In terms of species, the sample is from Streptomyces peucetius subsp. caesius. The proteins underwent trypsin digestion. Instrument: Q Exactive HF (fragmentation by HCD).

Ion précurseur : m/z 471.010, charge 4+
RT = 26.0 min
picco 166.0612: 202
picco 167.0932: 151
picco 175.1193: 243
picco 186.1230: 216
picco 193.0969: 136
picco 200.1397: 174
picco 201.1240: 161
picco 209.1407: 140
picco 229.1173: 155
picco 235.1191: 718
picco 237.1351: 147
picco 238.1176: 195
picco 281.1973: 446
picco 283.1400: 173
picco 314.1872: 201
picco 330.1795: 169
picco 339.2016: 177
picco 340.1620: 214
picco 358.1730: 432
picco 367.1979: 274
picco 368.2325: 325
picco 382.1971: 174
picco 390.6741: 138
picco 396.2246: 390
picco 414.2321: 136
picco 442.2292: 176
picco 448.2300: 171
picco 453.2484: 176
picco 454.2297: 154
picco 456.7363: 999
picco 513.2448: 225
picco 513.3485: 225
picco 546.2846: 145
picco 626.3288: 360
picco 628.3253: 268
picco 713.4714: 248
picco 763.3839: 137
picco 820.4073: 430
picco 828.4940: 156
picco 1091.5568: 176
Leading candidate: TKPHVNIGTIGHIDH[Carbamidomethyl]GK 0.30; TKPHVNIGTIGHID[Carbamidomethyl]HGK 0.05
Localization is not certain.
Measured neutral mass: 1880.011 Da
Fragment matches, assuming the first:
picco 166.0612: 202 ?
picco 167.0932: 151 ?
picco 175.1193: 243 ?
picco 186.1230: 216 y(2)-18
picco 193.0969: 136 ?
picco 200.1397: 174 ?
picco 201.1240: 161 ?
picco 209.1407: 140 ?
picco 229.1173: 155 ?
picco 235.1191: 718 ?
picco 237.1351: 147 ?
picco 238.1176: 195 ?
picco 281.1973: 446 ?
picco 283.1400: 173 ?
picco 314.1872: 201 ?
picco 330.1795: 169 b(6)-18(2+)
picco 339.2016: 177 ?
picco 340.1620: 214 ?
picco 358.1730: 432 ?
picco 367.1979: 274 ?
picco 368.2325: 325 ?
picco 382.1971: 174 y(6)(2+)
picco 390.6741: 138 ?
picco 396.2246: 390 ?
picco 414.2321: 136 ?
picco 442.2292: 176 ?
picco 448.2300: 171 ?
picco 453.2484: 176 ?
picco 454.2297: 154 ?
picco 456.7363: 999 ?
picco 513.2448: 225 y(4)
picco 513.3485: 225 ?
picco 546.2846: 145 y(10)(2+)
picco 626.3288: 360 y(5)
picco 628.3253: 268 ?
picco 713.4714: 248 ?
picco 763.3839: 137 y(6)
picco 820.4073: 430 y(7)
picco 828.4940: 156 ?
picco 1091.5568: 176 y(10)